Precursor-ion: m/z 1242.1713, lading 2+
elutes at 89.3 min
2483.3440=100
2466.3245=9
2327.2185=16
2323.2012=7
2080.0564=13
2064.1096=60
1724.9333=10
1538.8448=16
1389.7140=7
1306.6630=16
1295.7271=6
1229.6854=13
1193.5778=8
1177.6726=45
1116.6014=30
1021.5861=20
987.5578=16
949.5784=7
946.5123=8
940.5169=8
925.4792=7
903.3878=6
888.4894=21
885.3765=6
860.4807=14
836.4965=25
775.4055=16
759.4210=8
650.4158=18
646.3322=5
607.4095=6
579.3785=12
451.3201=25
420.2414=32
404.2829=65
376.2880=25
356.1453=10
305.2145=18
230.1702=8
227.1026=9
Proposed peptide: (tmtpro)-VPAGTTDC(cam)SLPMIWAQK(tmtpro), very high
Mods: a TMTpro tag on the N-terminus, carbamidomethylation on C8 and a TMTpro tag on K17; Calculated monoisotopic mass: 2482.3209 Da; Precursor error: +2.9 ppm; Share of listed intensity explained: 51%; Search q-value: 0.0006; Protein match: Ro60, Y RNA binding protein (Ro60, A0ABK0LK12); Order taken from the database: P2-D7, C8-S9, P11-M12
Peak annotations: 305.2145 -> cleaved tag; 376.2880 -> a(1); 404.2829 -> b(1); 451.3201 -> y(1); 579.3785 -> y(2); 650.4158 -> y(3); 836.4965 -> y(4); 946.5123 -> b(7); 949.5784 -> y(5); 1177.6726 -> y(7); 1193.5778 -> b(9); 1306.6630 -> b(10); 2080.0564 -> y(16); 2483.3440 -> p

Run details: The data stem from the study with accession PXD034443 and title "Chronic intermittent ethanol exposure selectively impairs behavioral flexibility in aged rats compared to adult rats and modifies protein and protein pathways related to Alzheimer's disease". Taxonomy: Rattus norvegicus. Peptides were generated by digestion with trypsin. Mass spectrometer used: Q Exactive HF.